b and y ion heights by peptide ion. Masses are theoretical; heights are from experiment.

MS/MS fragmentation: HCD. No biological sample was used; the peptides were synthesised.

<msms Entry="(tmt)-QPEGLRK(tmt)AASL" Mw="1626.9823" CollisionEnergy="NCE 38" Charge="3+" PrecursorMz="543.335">
<mz>132.102 219.134 358.229 455.282 455.769 522.840 584.324 587.361 635.888 641.346 718.466 754.430 1270.768</mz>
<h>6 17 80 2 7 84 37 3 100 19 9 5 5</h>
<assignment>"y1" "y2" "b1" "b2" "b6++" "y8++" "b3" "y9++" "y10++" "b4" "y5" "b5" "y10"</assignment>
</msms>

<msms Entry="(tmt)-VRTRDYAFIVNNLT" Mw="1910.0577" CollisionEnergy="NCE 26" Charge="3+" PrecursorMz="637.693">
<mz>120.066 233.150 429.261 560.304 619.846 676.388 725.922 782.943 839.965 896.507</mz>
<h>6 4 7 100 1 6 9 18 75 10</h>
<assignment>"y1" "y2" "b5++" "y5" "b8++" "b9++" "b10++" "b11++" "b12++" "b13++"</assignment>
</msms>

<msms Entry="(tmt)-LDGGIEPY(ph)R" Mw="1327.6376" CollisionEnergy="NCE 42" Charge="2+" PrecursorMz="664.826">
<mz>175.119 343.254 418.149 458.281 515.201 515.303 572.324 685.408 757.328 814.451 871.371 911.504 986.398</mz>
<h>85 30 4 61 100 12 72 41 3 42 66 2 14</h>
<assignment>"y1" "b1" "y2" "b2" "y3" "b3" "b4" "b5" "y5" "b6" "y7" "b7" "y8"</assignment>
</msms>

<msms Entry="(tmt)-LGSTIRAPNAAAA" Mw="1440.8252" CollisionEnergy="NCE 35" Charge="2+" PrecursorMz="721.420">
<mz>161.092 232.129 343.254 400.276 429.274 464.793 487.308 513.319 514.262 570.340 585.299 588.355 605.859 641.377 676.896 701.440 741.400 854.484 857.541 955.532 1042.564 1099.585</mz>
<h>12 2 44 10 26 12 8 3 10 29 5 18 39 100 61 22 7 7 8 7 10 47</h>
<assignment>"y2" "y3" "b1" "b2" "b6++" "b7++" "b3" "b8++" "y6" "b9++" "y7" "b4" "b10++" "b11++" "b12++" "b5" "y8" "y9" "b6" "y10" "y11" "y12"</assignment>
</msms>

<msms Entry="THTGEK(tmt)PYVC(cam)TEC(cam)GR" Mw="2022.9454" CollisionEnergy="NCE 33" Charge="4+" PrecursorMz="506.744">
<mz>175.119 232.140 239.114 295.166 311.634 327.517 340.162 381.871 391.650 392.171 414.894 442.245 490.772 521.214 526.226 572.303 621.838 622.261 701.853 782.292 881.360 883.484</mz>
<h>7 7 43 1 1 13 7 3 10 33 2 100 28 32 2 89 41 54 5 47 5 2</h>
<assignment>"y1" "y2" "b2" "b6+++" "y5++" "b7+++" "b3" "b8+++" "y6++" "y3" "b9+++" "b6++" "b7++" "y4" "b5" "b8++" "b9++" "y5" "b10++" "y6" "y7" "b6"</assignment>
</msms>

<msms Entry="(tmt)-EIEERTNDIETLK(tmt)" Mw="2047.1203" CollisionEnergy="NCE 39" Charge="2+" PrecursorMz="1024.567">
<mz>359.213 376.276 472.297 489.360 494.269 590.407 601.339 608.804 659.880 665.346 719.450 724.401 729.867 730.382 780.391 788.923 832.534 836.933 845.465 886.483 947.561 987.531 1061.604 1101.574 1162.652 1216.601 1458.727</mz>
<h>50 100 21 33 3 37 30 21 15 2 16 25 10 21 5 2 53 6 19 11 9 2 3 8 7 57 6</h>
<assignment>"b1" "y1" "b2" "y2" "b6++" "y3" "b3" "b8++" "y9++" "b9++" "y4" "y10++" "b10++" "b4" "b11++" "y11++" "y5" "b12++" "y12++" "b5" "y6" "b6" "y7" "b7" "y8" "b8" "b10"</assignment>
</msms>

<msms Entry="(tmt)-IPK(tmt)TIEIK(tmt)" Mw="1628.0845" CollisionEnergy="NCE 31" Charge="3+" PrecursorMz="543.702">
<mz>343.254 376.276 399.286 449.810 489.360 506.352 570.873 595.400 618.402 627.415 643.926 731.486 832.534</mz>
<h>31 4 2 5 6 8 9 1 7 4 100 2 4</h>
<assignment>"b1" "y1" "b3++" "b4++" "y2" "b5++" "b6++" "y6++" "y3" "b7++" "y7++" "y4" "y5"</assignment>
</msms>

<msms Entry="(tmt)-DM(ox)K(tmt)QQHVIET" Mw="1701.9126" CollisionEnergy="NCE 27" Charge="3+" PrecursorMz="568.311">
<mz>120.066 249.108 345.197 362.192 461.261 489.278 553.307 598.320 621.837 671.371 679.869 727.913 792.434</mz>
<h>5 6 5 11 3 6 37 5 100 86 3 24 10</h>
<assignment>"y1" "y2" "b1" "y3" "y4" "b4++" "b5++" "y5" "b6++" "b7++" "y9++" "b8++" "b9++"</assignment>
</msms>